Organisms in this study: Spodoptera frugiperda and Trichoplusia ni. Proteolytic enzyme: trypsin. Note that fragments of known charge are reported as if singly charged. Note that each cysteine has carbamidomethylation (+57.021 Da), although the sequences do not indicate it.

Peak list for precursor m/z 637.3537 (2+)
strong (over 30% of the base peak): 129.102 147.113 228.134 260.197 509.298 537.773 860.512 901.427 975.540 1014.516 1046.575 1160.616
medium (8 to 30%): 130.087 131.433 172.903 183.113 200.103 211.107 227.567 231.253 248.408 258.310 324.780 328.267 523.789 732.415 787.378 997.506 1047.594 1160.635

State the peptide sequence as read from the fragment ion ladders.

The precursor at m/z 637.3537 with charge 2+ has a neutral mass of 1272.693 Da.

We read the y series from the C-terminus, starting from water plus a proton (19.018):
y1 147.113: +128.095 = K
y2 260.197: +113.084 = L/I
y? 732.415: +472.218 = unidentified residues
y? 860.512: +128.097 = K
y? 975.540: +115.028 = D
y? 1046.575: +71.035 = A
y? 1160.616: +114.041 = N
The whole peptide (MH+) lies 113.08 above the last y ion, matching L/I

b-ion series, N-terminus onward, starting at 1.007 (a proton):
b2 228.134: +227.127 = a gap, perhaps A + R, or L/I + N, or Q + V
b? 901.427: +673.293 = unidentified residues
b? 1014.516: +113.089 = L/I
Spacing between the final b ion and MH+ minus water: 241.17 = a gap, perhaps K + L/I

The complement of y 732.415 lies 359.13 from b 901.427: unidentified residues

What the steps support is LNADK{359.13}LLK; they leave the rest open. L is written for L/I.

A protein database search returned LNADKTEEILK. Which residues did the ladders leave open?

- TEE: calculated 359.133, observed 359.13
The whole peptide comes to 1272.693 Da, against 1272.693 measured.

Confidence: almost certain
Annotated peaks:
- y1, 147.113
- y2, 260.197
- y6, 732.415
- y7, 860.512
- y8, 975.540
- y9, 1046.575
- y9++, 523.789
- y10, 1160.616
- b2, 228.134
- b8, 901.427
- b9, 1014.516
- y1-H2O, 129.102
- y1-NH3, 130.087
- b2-NH3, 211.107